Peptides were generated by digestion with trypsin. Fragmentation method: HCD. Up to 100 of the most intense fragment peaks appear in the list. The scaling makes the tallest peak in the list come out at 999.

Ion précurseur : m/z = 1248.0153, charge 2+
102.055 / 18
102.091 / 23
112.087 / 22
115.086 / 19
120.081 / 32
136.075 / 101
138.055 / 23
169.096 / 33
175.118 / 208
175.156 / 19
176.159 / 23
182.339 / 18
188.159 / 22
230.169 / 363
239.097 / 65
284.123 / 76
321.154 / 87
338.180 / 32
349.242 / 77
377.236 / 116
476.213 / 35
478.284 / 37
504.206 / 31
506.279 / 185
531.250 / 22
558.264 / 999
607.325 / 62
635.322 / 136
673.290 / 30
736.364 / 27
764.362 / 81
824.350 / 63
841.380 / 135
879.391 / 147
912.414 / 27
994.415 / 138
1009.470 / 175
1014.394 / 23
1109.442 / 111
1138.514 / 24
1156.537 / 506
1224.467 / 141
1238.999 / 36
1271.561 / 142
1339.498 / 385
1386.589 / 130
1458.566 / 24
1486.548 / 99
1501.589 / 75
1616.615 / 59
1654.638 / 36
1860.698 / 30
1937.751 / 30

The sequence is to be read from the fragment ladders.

Precursor neutral mass is 2494.016 Da (m/z 1248.0153, charge state 2+).

From a start of water plus a proton (19.018), the y ions read from the C-terminal end:
y1 175.118: +156.100 = R
y2 338.180: +163.062 = Y
y4 558.264: +220.084 = a gap that fits G + Y (order open)
y5 673.290: +115.026 = D
y7 841.380: +168.090 = a gap that fits A + P (order open)
y8 912.414: +71.034 = A
y9 1009.470: +97.056 = P
y10 1156.537: +147.067 = F
y11 1271.561: +115.024 = D
y12 1386.589: +115.028 = D
y(n) 1860.698: +474.109 = an unresolved gap
The gap from the last y ion to the whole peptide (MH+) is 634.33, which corresponds to an unresolved gap

Stepping through the b ions from the N-terminus, beginning from a proton (1.007):
b1 377.236: +376.229 = F with the terminal +229.16
b2 506.279: +129.043 = E
b3 635.322: +129.043 = E
b4 764.362: +129.040 = E
b5 879.391: +115.029 = D
b6 994.415: +115.024 = D
b7 1109.442: +115.027 = D
b8 1224.467: +115.025 = D
b9 1339.498: +115.031 = D
b10 1486.548: +147.050 = F
b12 1654.638: +168.090 = a gap that fits A + P (order open)
b(n) 1937.751: +283.113 = a gap that fits P + W (order open)

What the steps support is [+229.1629]-FEEEDDDDDFPA<168.090>D<220.084>YR; they leave the rest open.

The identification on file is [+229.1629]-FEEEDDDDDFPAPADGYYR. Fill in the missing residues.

Gap 168.090 -> PA (168.090)
Gap 220.084 -> GY (220.085)
Its calculated mass is 2494.029 Da, and the precursor gives 2494.016.

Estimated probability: 99%
Fragment assignments:
y1: 175.118
y2: 338.180
y4: 558.264
y5: 673.290
y7: 841.380
y8: 912.414
y9: 1009.470
y10: 1156.537
y11: 1271.561
y12: 1386.589
y16: 1860.698
b1: 377.236
b2: 506.279
b3: 635.322
b4: 764.362
b5: 879.391
b6: 994.415
b7: 1109.442
b8: 1224.467
b9: 1339.498
b10: 1486.548
b12: 1654.638
b15: 1937.751
y2-NH3: 321.154
y7-NH3: 824.350
a1: 349.242
a2: 478.284
a3: 607.325
a4: 736.364
a10: 1458.566
parent-H2O++: 1238.999
PA internal: 169.096
PAD internal: 284.123
PADGY internal: 504.206
immonium E: 102.055
immonium R-NH3: 112.087
immonium F: 120.081
immonium Y: 136.075
tag ion: 230.169